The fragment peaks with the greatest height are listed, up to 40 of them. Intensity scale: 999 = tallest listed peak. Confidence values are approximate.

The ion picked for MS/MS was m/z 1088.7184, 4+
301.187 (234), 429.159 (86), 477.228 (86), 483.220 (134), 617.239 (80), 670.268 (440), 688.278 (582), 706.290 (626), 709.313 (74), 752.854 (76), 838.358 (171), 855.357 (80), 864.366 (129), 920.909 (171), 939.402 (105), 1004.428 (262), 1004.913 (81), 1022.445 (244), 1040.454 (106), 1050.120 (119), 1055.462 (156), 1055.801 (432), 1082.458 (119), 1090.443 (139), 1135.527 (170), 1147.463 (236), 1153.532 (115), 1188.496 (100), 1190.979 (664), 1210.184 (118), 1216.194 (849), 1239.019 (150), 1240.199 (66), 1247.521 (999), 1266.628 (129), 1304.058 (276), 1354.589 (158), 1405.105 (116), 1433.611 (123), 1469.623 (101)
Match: ETSESTAPPSSNPEETTILSNGDVQIEKEDNDDDDDTDNK
How sure: fairly high, 90%
Mods: none
Elemental formula: C173H271N47O84
Calculated monoisotopic mass: 4350.8379 Da
Error: +1.5 ppm
Intensity explained: 68%
Bonds covered: 12 of 39
Observed mass: 4350.844 Da
Order not shown by the fragments: E1-A7, P8-N12, P13-E14, G22-D23, V24-D36, T37-K40
Explained peaks: 1247.52 y22^2, 1216.19 y33^3, 1190.98 y21^2, 706.29 b7, 688.28 b7-H2O, 1055.80 y28^3 M+1, 1304.06 y23^2, 1004.43 y17^2, 1147.46 y20^2, 1354.59 y24^2, 1055.46 y28^3, 1239.02 y22-NH3^2, 1090.44 y19^2, 483.22 internal PPSSN, 1405.11 y25^2, 1469.62 y26^2, 1188.50 b12, 477.23 y4, 429.16 b4-H2O, 617.24 b6-H2O

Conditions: The material is from Arabidopsis thaliana. The study tracks how the Arabidopsis phosphoproteome responds to abscisic acid over time in shoots and roots. Two-week-old wild-type Col-0 seedlings were treated with 50 µM ABA for 0, 15, 30 and 90 min, with three independent biological replicates per condition. Cleavage enzyme: trypsin. Note that the data were acquired on Q Exactive with HCD fragmentation.